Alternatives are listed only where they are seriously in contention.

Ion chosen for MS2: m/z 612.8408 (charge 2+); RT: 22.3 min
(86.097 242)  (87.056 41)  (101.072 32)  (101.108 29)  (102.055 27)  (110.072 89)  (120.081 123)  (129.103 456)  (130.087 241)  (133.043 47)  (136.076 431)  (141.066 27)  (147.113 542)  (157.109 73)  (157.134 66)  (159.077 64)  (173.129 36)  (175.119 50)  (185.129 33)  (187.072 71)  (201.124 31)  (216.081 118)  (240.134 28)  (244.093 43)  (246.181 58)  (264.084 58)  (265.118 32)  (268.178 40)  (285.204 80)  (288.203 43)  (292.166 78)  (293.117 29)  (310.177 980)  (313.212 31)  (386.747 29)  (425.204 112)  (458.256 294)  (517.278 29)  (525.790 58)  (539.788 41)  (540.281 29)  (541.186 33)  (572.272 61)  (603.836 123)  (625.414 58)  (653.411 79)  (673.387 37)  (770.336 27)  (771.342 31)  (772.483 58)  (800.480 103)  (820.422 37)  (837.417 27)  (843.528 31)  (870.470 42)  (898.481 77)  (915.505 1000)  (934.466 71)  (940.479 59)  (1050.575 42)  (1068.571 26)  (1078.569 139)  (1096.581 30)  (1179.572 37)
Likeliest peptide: RKPASLFDYK, probability 0.99
Modifications: none
Chemical formula: C57H89N15O15
Calculated monoisotopic mass: 1223.6663 Da
Error: +0.6 ppm
Explained intensity: 80%
Backbone bonds with an ion: 6 of 9
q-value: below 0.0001
Protein match: Thymidylate synthase (thyA, Q7N8U4)
Peak identities:
immonium L/I 86.097
immonium K 101.108
immonium F 120.081
y1-H2O 129.103
y1-NH3 130.087
immonium Y 136.076
int AS-H2O 141.066
y1 147.113
int AS 159.077
int SL-CO 173.129
int SL 201.124
b2-NH3 268.178
b2 285.204
y2-H2O 292.166
y2 310.177
y3 425.204
b8^2 458.256
y9-H2O^2 525.790
b9^2 539.788
b9^2 iso1 540.281
y4 572.272
parent-H2O^2 603.836
a6 625.414
b6 653.411
a7 772.483
b7 800.480
b8-NH3 898.481
b8 915.505
y8 940.479
a9 1050.575
y9 1068.571
b9 1078.569

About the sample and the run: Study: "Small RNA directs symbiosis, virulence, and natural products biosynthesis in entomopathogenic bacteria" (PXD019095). The sample material stems from Photorhabdus laumondii. Cleavage enzyme: trypsin. Which instrument? Q Exactive.